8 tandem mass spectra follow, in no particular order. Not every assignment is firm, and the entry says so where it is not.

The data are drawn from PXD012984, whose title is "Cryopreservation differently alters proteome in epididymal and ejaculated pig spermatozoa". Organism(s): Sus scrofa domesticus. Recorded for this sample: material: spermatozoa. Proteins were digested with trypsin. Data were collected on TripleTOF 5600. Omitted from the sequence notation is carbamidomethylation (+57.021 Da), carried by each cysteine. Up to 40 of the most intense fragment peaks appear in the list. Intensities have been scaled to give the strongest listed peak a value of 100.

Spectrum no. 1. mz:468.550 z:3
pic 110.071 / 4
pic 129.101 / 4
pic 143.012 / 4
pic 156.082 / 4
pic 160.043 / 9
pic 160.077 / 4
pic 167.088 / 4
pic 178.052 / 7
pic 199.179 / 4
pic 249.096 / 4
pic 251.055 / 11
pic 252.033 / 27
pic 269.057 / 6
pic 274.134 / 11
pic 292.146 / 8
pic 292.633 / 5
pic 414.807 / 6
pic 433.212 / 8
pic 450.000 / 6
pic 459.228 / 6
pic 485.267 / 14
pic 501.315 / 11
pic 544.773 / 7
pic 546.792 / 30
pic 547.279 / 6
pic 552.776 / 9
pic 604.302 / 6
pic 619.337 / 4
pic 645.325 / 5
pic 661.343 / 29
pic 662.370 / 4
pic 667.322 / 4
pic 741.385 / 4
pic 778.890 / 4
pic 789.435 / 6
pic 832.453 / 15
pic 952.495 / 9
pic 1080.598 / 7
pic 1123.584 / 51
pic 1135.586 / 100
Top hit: none found

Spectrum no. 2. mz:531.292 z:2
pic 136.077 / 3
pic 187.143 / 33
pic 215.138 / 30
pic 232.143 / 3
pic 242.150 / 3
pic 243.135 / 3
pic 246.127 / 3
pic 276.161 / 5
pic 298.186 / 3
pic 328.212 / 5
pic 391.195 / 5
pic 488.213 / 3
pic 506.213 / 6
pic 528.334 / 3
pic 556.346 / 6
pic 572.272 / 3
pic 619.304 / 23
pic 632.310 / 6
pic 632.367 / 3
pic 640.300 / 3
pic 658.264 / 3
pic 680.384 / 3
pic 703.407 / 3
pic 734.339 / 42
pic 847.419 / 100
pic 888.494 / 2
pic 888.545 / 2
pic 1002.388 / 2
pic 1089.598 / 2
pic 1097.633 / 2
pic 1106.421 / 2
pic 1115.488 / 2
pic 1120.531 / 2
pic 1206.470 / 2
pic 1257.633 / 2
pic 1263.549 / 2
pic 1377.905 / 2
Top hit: no reliable match

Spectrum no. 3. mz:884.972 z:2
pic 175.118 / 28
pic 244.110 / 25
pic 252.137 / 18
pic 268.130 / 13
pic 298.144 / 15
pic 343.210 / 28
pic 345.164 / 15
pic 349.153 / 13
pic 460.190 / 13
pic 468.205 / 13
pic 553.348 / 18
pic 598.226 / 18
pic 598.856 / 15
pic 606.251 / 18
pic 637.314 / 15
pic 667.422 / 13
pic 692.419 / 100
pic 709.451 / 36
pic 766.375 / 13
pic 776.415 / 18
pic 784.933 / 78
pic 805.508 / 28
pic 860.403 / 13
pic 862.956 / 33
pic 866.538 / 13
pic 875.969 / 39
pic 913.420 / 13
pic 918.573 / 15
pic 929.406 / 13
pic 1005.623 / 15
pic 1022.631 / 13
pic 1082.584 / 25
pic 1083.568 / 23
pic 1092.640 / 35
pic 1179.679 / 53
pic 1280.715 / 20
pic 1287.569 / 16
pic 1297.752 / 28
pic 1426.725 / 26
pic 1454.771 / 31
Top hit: not identified

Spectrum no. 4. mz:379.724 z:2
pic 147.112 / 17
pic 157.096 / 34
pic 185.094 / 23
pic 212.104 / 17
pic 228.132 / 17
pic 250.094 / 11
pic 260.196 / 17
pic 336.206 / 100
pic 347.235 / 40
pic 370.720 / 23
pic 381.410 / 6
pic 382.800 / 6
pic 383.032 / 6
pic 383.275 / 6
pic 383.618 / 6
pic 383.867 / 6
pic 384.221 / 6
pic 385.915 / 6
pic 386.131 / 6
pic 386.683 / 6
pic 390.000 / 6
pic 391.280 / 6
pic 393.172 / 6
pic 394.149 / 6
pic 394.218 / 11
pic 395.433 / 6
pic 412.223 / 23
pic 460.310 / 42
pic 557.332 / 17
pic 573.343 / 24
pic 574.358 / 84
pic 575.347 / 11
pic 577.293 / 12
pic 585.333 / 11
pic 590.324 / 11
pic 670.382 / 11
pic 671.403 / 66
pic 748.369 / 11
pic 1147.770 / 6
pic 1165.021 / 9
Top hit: SPNISLK [0.95]
Theoretical neutral mass: 757.4334 Da | Share of listed intensity explained: 72% | From protein: Tektin (TEKT2, F1SV60)
Labelled peaks: 147.112: y_1; 260.196: y_2; 347.235: y_3; 460.310: y_4; 574.358: y_5; 671.403: y_6; 336.206: y_6++; 185.094: b_2; 412.223: b_4; 557.332: y_5-NH3; 157.096: a_2; 384.221: a_4; 370.720: precursor-H2O++; 212.104: int PN; 228.132: int NI

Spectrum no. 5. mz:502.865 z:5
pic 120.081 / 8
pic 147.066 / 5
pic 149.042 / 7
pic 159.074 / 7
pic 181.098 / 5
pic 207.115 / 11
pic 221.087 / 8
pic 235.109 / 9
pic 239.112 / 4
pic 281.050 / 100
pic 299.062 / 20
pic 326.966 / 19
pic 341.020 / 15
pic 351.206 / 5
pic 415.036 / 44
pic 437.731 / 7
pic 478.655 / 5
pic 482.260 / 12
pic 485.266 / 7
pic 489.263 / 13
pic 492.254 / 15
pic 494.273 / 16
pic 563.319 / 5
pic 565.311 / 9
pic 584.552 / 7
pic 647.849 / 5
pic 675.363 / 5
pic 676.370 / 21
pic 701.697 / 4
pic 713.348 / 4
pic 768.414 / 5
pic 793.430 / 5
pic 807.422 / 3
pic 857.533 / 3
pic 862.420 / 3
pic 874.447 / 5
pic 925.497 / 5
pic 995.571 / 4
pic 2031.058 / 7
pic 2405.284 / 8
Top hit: not identified

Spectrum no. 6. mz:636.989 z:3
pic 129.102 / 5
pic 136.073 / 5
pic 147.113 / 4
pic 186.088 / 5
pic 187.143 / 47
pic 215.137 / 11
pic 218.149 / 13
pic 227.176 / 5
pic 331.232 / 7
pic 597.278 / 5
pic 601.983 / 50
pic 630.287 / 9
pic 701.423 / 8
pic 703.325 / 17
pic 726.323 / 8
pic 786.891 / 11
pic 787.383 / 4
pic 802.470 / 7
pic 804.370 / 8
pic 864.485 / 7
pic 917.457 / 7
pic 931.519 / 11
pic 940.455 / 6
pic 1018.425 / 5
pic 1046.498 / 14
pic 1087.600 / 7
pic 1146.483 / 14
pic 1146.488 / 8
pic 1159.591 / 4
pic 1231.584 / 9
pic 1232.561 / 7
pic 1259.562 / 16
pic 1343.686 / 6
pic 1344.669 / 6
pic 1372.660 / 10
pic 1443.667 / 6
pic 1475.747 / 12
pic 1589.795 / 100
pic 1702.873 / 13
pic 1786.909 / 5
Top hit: no confident match

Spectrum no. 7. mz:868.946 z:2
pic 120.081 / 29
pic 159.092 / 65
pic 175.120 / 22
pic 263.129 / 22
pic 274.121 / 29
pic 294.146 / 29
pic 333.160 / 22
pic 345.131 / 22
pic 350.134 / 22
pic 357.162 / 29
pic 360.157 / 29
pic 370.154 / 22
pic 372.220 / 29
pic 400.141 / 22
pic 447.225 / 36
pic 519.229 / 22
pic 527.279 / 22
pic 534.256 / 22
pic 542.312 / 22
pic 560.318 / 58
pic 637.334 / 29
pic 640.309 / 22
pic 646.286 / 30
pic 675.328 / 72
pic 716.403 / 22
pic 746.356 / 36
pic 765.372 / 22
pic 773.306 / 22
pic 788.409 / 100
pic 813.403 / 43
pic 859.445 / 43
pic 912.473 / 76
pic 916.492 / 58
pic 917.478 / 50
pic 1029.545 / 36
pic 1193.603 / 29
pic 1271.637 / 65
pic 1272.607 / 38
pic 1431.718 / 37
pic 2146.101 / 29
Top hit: no reliable match

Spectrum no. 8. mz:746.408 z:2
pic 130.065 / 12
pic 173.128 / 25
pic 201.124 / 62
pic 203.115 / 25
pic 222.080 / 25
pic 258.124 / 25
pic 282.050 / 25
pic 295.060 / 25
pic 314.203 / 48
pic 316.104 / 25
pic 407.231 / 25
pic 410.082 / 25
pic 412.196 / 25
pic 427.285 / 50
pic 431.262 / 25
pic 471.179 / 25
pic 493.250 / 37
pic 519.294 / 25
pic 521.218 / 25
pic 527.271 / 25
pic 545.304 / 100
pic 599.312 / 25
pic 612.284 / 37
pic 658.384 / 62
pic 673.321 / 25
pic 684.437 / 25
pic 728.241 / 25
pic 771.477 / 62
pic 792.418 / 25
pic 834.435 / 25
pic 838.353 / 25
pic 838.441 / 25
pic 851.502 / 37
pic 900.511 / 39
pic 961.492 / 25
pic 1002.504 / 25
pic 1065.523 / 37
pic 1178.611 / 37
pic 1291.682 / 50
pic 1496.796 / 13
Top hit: TVLIACNVKQMSK [0.40]
Labelled peaks: 493.250: y_4; 834.435: y_7; 1065.523: y_9; 1178.611: y_10; 1291.682: y_11; 201.124: b_2; 314.203: b_3; 427.285: b_4; 173.128: a_2